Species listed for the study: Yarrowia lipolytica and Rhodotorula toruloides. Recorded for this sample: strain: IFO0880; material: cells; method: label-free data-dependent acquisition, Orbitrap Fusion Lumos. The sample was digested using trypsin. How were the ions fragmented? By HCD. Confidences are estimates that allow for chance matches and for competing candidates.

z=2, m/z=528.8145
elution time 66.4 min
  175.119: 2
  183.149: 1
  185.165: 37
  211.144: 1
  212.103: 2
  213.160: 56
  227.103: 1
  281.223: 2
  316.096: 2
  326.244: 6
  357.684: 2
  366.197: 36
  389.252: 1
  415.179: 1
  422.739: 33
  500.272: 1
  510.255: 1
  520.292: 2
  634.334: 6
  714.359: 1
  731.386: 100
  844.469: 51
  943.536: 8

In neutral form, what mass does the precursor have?
With 1.00728 as the proton mass, (m/z − 1.00728) × 2 = 1055.614 Da.

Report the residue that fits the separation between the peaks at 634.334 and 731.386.
They sit 97.052 apart, and that matches proline (P) (residue mass 97.053).

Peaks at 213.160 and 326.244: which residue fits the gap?
Here the gap is 113.084, a match for leucine or isoleucine (L/I) with its residue mass of 113.084.

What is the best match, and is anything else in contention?
IVLPNMTLR
Estimated probability: 99%

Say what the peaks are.
175.119 = y1, 183.149 = LP-CO internal, 185.165 = a2, 211.144 = LP internal, 212.103 = PN internal, 213.160 = b2, 326.244 = b3, 357.684 = y6-NH3++, 366.197 = y6++, 389.252 = y3, 422.739 = y7++, 520.292 = y4, 634.334 = y5, 714.359 = y6-NH3, 731.386 = y6, 844.469 = y7, 943.536 = y8

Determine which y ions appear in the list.
y1, y3, y4, y5, y6, y7 and y8.